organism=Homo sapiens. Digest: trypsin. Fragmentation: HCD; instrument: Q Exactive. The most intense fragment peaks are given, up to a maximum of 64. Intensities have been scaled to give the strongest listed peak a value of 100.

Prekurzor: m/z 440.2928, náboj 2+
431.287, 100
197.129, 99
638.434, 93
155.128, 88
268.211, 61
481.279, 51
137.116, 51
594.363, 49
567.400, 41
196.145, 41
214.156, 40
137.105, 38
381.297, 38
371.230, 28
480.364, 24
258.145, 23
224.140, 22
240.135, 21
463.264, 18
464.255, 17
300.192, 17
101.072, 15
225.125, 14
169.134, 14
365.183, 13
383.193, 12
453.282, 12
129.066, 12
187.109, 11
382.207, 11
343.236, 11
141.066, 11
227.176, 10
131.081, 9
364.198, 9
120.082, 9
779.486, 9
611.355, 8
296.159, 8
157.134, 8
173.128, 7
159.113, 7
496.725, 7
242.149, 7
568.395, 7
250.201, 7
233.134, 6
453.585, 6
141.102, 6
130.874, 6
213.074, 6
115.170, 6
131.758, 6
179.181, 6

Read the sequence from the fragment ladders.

Charge 2+ and m/z 440.2928 put the neutral mass of the precursor at 878.571 Da.

y series, read from the C-terminus, starting from water plus a proton (19.018):
y1 155.128: +136.110 = K(+8.01)
y2 268.211: +113.083 = L/I
y3 381.297: +113.086 = L/I
y4 480.364: +99.067 = V
y5 567.400: +87.036 = S
y6 638.434: +71.034 = A
MH+ exceeds the last y ion by 241.14, corresponding to maybe L/I + Q; order not shown

Partial sequence: {241.14}ASVLLK[Label:13C(6)15N(2)]. I and L are not distinguished.

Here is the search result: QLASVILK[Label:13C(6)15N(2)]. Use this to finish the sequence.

QL accounts for the 241.14 gap (calc. 241.143).
The peptide's calculated mass is 878.568 Da.

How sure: 99%
Annotation: y1+ = 155.128, y2+ = 268.211, y3+ = 381.297, y4+ = 480.364, y5+ = 567.400, y6+ = 638.434, b2+ = 242.149, y1-H2O+ = 137.116, y2-H2O+ = 250.201, b2-H2O+ = 224.140, b2-NH3+ = 225.125, b3-NH3+ = 296.159, b4-H2O+ = 382.207, b4-NH3+ = 383.193, b5-H2O+ = 481.279, b6-H2O+ = 594.363, a1+ = 101.072, a2+ = 214.156, parent-H2O++ = 431.287, int. SV-CO = 159.113, int. SV = 187.109, int. IL = 227.176, int. ASV-H2O = 240.135, int. ASV = 258.145, int. SVI = 300.192, int. LASV = 371.230